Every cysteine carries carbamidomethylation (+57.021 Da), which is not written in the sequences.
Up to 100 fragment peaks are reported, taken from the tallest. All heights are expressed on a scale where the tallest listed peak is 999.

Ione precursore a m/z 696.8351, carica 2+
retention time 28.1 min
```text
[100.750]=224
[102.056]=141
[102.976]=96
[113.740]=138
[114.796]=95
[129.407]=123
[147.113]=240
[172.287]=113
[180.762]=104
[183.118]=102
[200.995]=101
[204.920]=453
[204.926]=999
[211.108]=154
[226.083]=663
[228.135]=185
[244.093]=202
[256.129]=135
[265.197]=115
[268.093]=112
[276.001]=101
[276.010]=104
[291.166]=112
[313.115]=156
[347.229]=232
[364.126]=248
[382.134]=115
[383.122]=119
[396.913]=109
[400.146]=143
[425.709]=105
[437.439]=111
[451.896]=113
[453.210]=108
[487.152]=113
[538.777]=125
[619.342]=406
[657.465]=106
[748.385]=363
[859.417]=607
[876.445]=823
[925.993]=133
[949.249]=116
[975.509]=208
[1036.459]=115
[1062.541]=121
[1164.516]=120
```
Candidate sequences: {"ENSSVQESNASIK": 0.99}
Error: +2.0 ppm
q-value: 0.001
Order taken from the database: E1-N2, S8-A10, S11-I12
Peak labels: 147.113 y1, 347.229 y3, 619.342 y6, 748.385 y7, 876.445 y8, 975.509 y9, 1062.541 y10, 244.093 b2, 859.417 y8-NH3, 226.083 b2-H2O, 313.115 b3-H2O, 400.146 b4-H2O, 102.056 a1, 228.135 int VQ

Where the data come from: Digest: trypsin. Data were collected on Q Exactive.